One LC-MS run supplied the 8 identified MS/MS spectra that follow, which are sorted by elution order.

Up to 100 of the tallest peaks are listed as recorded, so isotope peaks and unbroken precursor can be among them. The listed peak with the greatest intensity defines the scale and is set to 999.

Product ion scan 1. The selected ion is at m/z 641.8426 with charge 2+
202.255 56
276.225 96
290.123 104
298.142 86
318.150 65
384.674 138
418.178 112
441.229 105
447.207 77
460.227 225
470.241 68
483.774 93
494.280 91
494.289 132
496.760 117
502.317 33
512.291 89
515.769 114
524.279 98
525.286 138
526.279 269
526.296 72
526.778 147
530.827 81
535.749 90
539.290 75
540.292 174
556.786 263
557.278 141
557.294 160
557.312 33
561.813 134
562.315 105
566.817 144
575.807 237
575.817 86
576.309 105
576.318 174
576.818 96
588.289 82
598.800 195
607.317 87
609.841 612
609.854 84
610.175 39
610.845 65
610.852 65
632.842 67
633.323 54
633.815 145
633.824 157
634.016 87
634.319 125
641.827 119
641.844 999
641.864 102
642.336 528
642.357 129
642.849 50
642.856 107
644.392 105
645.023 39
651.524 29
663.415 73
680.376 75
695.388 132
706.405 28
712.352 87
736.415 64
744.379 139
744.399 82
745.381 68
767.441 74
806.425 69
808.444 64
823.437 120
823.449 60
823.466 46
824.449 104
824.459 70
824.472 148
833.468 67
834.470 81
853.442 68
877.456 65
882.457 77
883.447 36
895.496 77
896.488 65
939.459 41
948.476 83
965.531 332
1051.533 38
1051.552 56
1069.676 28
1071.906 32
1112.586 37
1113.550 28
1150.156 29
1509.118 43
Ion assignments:
539.290 → y5
695.388 → y6 +R
823.449 → y8 +GA
965.531 → y10 +AA
1112.586 → y11 +M(ox)
556.786 → y11²⁺
318.150 → b3 +AVM(ox)
460.227 → b5 +AA
588.289 → b7 +GA
744.379 → b8 +R
441.229 → b9²⁺ +H
1051.552 → b11 +GL
526.279 → b11²⁺
575.807 → b12²⁺ +V
806.425 → y8-NH3
877.456 → y9-NH3
566.817 → b12-H2O²⁺
609.841 → precursor-CH4SO²⁺
632.842 → precursor-H2O²⁺
633.323 → precursor-NH3²⁺
641.844 → precursor²⁺
526.778 → b11²⁺ iso1
576.309 → b12²⁺ iso1
745.381 → b8 iso1
Peptide: AVM(ox)AAGARHGLVN
Est. probability: 99%

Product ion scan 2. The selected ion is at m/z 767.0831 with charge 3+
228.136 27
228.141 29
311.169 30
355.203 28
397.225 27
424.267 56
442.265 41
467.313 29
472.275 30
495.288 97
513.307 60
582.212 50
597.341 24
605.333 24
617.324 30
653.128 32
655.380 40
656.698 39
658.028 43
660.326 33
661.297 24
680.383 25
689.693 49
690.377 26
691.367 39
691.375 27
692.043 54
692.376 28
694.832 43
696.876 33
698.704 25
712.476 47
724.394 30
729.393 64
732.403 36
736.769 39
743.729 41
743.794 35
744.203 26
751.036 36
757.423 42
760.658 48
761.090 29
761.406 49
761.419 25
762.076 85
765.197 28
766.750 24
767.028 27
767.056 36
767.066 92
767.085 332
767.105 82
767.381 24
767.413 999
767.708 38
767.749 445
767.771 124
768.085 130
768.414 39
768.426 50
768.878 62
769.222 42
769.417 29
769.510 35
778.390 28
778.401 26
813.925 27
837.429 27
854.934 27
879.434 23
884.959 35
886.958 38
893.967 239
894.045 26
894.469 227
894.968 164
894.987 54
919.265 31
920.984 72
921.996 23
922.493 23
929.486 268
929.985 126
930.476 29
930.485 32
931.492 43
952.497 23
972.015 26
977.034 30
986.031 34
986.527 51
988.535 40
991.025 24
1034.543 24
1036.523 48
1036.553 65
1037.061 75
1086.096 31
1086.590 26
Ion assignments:
1036.523 → y9
893.967 → y16²⁺
929.486 → y17²⁺ +A
986.031 → y18²⁺ +L
1036.553 → y19²⁺ +T
691.375 → y19³⁺
1086.096 → y20²⁺ +V
724.394 → y20³⁺
228.136 → b3 +AGV
442.265 → b5 +TL
513.307 → b6 +A
696.876 → b14²⁺
732.403 → b15²⁺ +A
884.959 → y16-H2O²⁺
920.984 → y17-NH3²⁺
977.034 → y18-H2O²⁺
311.169 → b4-H2O
495.288 → b6-H2O
761.090 → precursor-H2O³⁺
761.406 → precursor-NH3³⁺
767.085 → precursor³⁺
680.383 → internal PLQRNA
761.419 → precursor-H2O³⁺ iso1
894.469 → y16²⁺ iso1
894.968 → y16²⁺ iso2
929.985 → y17²⁺ iso1
930.485 → y17²⁺ iso2
986.527 → y18²⁺ iso1
1037.061 → y19²⁺ iso1
1086.590 → y20²⁺ iso1
Peptide: AGVTLAPLQRNAAEAKHNHSTL
Est. probability: 90%

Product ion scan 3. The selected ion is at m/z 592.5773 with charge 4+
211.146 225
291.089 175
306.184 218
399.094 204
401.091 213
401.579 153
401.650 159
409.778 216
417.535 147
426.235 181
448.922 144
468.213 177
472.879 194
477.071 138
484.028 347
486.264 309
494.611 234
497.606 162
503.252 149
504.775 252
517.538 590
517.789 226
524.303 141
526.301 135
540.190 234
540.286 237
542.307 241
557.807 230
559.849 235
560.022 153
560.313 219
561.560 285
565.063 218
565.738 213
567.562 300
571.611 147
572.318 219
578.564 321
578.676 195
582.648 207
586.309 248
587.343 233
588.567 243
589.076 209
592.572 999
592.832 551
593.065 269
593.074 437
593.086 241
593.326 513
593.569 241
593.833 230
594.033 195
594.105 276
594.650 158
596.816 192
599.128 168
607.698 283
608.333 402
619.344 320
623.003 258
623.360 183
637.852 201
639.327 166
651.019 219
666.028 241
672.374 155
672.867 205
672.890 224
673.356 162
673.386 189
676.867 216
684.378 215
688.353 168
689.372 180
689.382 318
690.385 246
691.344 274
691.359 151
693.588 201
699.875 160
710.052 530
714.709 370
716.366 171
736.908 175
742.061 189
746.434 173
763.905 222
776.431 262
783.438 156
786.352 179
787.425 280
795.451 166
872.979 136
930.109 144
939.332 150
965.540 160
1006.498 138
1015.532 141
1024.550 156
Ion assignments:
746.434 → y6
1015.532 → y9 +DGP
557.807 → y10²⁺ +V
608.333 → y11²⁺ +T
672.374 → y12²⁺ +K
872.979 → y16²⁺
689.372 → y19³⁺ +HAI
623.360 → b6
795.451 → b8 +TA
1024.550 → b10 +TQ
676.867 → b13²⁺ +KTV
Peptide: TTVHAITATQKTVDGPSGKLWR
Est. probability: 90%

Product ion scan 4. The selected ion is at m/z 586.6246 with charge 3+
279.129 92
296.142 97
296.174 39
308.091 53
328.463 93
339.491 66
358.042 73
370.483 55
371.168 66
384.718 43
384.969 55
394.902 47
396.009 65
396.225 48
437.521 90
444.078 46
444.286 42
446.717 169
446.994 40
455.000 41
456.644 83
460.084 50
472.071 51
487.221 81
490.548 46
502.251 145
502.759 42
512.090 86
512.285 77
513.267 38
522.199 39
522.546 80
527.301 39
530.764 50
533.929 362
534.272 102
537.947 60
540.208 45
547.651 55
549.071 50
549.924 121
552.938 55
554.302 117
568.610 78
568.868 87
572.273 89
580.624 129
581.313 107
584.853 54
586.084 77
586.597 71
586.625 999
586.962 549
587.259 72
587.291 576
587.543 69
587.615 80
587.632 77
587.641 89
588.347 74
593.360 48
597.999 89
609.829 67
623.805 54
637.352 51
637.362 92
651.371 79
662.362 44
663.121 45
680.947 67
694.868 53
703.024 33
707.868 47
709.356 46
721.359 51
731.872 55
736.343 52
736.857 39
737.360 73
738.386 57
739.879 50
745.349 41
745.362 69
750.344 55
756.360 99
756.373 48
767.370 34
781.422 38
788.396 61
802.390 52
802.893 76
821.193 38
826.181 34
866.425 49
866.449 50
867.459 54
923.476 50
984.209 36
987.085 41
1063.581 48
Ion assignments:
446.717 → y7²⁺
609.829 → y10²⁺ +KVV
731.872 → y12²⁺ +ED
533.929 → y13³⁺ +H
552.938 → y14³⁺ +G
296.142 → b3 +TGH
540.208 → b5 +ED
767.370 → b7 +KV
866.425 → b8 +V
502.251 → b9²⁺ +H
530.764 → b10²⁺ +G
623.805 → b11²⁺ +W
745.349 → b13²⁺ +WG
522.199 → b5-H2O
750.344 → b7-NH3
736.343 → b13-H2O²⁺
580.624 → precursor-H2O³⁺
586.625 → precursor³⁺
586.962 → precursor³⁺ iso1
587.291 → precursor³⁺ iso2
Peptide: TGHEDKVVHGWWGIH
Est. probability: 99%

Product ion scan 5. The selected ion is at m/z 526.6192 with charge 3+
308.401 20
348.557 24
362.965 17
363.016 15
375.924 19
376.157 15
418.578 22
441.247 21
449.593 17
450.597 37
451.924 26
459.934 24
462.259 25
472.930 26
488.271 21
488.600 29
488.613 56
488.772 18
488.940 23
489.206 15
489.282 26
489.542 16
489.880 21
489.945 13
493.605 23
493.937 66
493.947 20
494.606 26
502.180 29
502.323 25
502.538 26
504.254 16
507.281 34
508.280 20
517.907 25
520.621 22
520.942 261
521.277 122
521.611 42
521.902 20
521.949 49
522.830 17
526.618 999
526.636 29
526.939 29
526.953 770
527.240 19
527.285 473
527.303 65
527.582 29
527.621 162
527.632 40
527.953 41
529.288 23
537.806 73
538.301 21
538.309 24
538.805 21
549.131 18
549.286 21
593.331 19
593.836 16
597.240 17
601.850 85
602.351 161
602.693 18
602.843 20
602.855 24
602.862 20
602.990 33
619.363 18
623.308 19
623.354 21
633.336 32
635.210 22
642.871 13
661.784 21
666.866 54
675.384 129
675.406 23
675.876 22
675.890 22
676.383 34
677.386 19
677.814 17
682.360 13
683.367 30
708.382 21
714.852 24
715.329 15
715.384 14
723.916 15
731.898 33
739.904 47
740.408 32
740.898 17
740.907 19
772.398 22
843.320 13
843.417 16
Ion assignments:
682.360 → y5
488.271 → y7²⁺ +HR
537.806 → y8²⁺ +V
601.850 → y9²⁺ +K
675.384 → y10²⁺ +F
450.597 → y10³⁺
739.904 → y11²⁺ +E
493.605 → y11³⁺
376.157 → b3 +(ac)-GEF
504.254 → b4 +K
529.288 → y8-NH3²⁺
593.331 → y9-NH3²⁺
666.866 → y10-NH3²⁺
489.282 → b8-H2O²⁺
520.621 → precursor-H2O³⁺
520.942 → precursor-NH3³⁺
526.618 → precursor³⁺
488.772 → y7²⁺ iso1
521.277 → precursor-NH3³⁺ iso1
521.611 → precursor-NH3³⁺ iso2
521.949 → precursor-NH3³⁺ iso3
526.953 → precursor³⁺ iso1
527.285 → precursor³⁺ iso2
527.621 → precursor³⁺ iso3
538.309 → y8²⁺ iso1
593.836 → y9-NH3²⁺ iso1
675.890 → y10²⁺ iso1
740.408 → y11²⁺ iso1
740.907 → y11²⁺ iso2
Peptide: (ac)-GEFKVHRVRFFN
Est. probability: 99%

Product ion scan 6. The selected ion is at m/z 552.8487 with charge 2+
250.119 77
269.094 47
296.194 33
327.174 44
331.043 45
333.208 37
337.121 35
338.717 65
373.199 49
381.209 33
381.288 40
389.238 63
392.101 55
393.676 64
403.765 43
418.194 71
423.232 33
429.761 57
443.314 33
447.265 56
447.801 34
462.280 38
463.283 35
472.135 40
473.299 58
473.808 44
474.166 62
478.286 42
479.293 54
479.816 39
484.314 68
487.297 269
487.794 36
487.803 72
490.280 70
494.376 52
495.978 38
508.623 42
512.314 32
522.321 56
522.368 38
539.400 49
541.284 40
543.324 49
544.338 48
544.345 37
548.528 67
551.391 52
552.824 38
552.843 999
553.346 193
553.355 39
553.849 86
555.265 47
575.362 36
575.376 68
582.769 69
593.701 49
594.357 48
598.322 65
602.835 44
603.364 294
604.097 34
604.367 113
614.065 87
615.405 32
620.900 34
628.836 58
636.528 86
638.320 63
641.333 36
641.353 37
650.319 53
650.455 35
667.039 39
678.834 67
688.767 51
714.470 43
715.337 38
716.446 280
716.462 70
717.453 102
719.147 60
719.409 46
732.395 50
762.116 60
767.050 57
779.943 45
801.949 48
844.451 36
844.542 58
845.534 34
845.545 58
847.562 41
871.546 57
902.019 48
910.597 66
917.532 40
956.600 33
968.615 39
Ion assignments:
389.238 → y3 +KEL
615.405 → y5 +LL
714.470 → y6 +V
910.597 → y8 +PV
484.314 → y9²⁺ +G
490.280 → b5
603.364 → b6 +L
716.446 → b7 +L
844.542 → b8 +K
487.297 → b9²⁺ +E
373.199 → b4-H2O
478.286 → b9-H2O²⁺
462.280 → a5
552.843 → precursor²⁺
522.368 → internal PVVLL
487.794 → b9²⁺ iso1
553.346 → precursor²⁺ iso1
553.849 → precursor²⁺ iso2
604.367 → b6 iso1
717.453 → b7 iso1
845.545 → b8 iso1
Peptide: HGPVVLLKEL
Est. probability: 99%

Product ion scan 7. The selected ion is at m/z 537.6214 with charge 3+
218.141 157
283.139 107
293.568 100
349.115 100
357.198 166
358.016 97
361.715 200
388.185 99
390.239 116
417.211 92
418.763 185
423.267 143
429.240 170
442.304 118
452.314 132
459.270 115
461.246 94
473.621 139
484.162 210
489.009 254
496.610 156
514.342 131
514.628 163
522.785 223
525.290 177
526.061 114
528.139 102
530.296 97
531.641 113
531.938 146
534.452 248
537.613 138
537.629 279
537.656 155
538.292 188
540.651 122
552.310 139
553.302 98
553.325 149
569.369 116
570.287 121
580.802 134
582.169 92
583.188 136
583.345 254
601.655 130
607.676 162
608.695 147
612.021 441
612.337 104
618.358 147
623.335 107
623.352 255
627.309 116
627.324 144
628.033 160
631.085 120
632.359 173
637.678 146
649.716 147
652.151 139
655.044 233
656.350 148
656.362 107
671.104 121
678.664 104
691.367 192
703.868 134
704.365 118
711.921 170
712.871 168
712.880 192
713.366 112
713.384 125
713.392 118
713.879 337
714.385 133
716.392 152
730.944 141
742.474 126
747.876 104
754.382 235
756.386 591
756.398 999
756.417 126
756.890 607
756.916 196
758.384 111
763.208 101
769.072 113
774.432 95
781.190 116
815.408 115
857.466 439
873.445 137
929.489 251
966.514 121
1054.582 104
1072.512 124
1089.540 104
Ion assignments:
423.267 → y3 +IYK
552.310 → y4 +E
623.335 → y5 +A
754.382 → y6 +M
612.337 → y10²⁺
712.880 → y12²⁺ +NS
756.398 → y13²⁺ +S
388.185 → b4
857.466 → b8
429.240 → b8²⁺
703.868 → y12-H2O²⁺
747.876 → y13-NH3²⁺
283.139 → b3-H2O
531.938 → precursor-NH3³⁺
704.365 → y12-H2O²⁺ iso1
713.384 → y12²⁺ iso1
Peptide: VSNSVKEIMAEIYK
Est. probability: 99%

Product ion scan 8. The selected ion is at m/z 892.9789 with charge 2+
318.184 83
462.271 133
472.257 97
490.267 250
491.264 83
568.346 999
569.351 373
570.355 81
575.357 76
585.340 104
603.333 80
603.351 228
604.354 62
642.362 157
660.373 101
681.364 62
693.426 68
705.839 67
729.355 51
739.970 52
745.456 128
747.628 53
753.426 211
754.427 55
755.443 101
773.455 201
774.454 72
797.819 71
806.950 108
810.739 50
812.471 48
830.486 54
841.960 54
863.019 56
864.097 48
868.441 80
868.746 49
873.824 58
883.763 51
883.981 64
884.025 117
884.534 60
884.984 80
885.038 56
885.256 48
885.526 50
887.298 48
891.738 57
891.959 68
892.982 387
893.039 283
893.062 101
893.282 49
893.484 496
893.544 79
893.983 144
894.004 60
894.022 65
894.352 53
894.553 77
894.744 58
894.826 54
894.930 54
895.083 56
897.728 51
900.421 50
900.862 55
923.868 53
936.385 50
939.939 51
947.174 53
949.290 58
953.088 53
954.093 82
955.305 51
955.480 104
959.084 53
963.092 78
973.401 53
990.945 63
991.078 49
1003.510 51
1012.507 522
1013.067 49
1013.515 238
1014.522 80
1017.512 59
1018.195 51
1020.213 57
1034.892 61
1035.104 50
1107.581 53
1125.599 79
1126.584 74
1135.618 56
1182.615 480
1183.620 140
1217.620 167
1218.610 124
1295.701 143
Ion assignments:
568.346 → y5
753.426 → y7 +GQ
955.480 → y9 +SD
1012.507 → y10 +G
1125.599 → y11 +L
1182.615 → y12 +G
1295.701 → y13 +L
490.267 → b5
603.351 → b6 +L
660.373 → b7 +G
773.455 → b8 +L
830.486 → b9 +G
1217.620 → b13
1107.581 → y11-H2O
472.257 → b5-H2O
585.340 → b6-H2O
642.362 → b7-H2O
755.443 → b8-H2O
812.471 → b9-H2O
462.271 → a5
575.357 → a6
883.981 → precursor-H2O²⁺
892.982 → precursor²⁺
318.184 → internal FGL
569.351 → y5 iso1
570.355 → y5 iso2
604.354 → b6 iso1
754.427 → y7 iso1
774.454 → b8 iso1
1013.515 → y10 iso1
1014.522 → y10 iso2
1183.620 → y12 iso1
Peptide: TAFGLLGLGSDGQPPVQK
Est. probability: 99%

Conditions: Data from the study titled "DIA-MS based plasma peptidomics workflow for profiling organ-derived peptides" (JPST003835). Sample: Mus musculus. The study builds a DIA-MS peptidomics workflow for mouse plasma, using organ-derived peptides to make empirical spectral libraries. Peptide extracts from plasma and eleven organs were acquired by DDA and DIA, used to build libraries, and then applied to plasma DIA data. Sample details: material: liver; extract: endogenous peptide extract. Keep in mind that nobody digested this sample with a protease before measuring it. The spectra were recorded on timsTOF HT.